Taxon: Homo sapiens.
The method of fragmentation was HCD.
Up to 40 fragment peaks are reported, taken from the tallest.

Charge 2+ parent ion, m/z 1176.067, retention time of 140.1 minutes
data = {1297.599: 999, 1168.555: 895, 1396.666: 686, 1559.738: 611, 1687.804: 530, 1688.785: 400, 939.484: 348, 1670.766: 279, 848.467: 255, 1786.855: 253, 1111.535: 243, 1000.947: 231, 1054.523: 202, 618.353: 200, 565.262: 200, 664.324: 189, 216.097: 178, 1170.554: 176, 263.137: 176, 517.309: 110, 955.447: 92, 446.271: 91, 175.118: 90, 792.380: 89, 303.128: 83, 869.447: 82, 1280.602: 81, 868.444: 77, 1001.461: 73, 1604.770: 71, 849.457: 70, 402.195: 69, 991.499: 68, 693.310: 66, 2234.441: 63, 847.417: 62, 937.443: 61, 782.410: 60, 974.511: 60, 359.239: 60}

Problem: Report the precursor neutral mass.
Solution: First m/z − 1.00728, then × 2: 2350.119 Da.

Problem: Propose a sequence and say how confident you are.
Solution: VYSSQVQYVEGGDASYTASAIR [very strong]

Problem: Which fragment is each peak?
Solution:
1297.599 → b12
1168.555 → y12
1396.666 → y14
1559.738 → y15
1687.804 → y16
939.484 → y9
1670.766 → y16-NH3
1786.855 → y17
1111.535 → y11
1054.523 → b9
618.353 → y6
565.262 → b5
664.324 → b6
216.097 → internal SQ
263.137 → b2
517.309 → y5
955.447 → b8
446.271 → y4
175.118 → y1
792.380 → b7
303.128 → internal SSQ
869.447 → y8 M+1
868.444 → y8
1001.461 → y19²⁺
402.195 → internal SSQV
937.443 → b8-H2O
359.239 → y3

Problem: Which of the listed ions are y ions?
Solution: y1, y3, y4, y5, y6, y8, y9, y11, y12, y14, y15, y16, y17 and y19.

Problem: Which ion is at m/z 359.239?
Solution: Assignment for m/z 359.239: y3, i.e. the last 3 residues (AIR), charge 1+.

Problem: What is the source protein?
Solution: MHC class II regulatory factor RFX1 (RFX1, P22670), residues 290 to 311.

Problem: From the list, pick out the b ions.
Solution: b2, b5, b6, b7, b8, b9 and b12.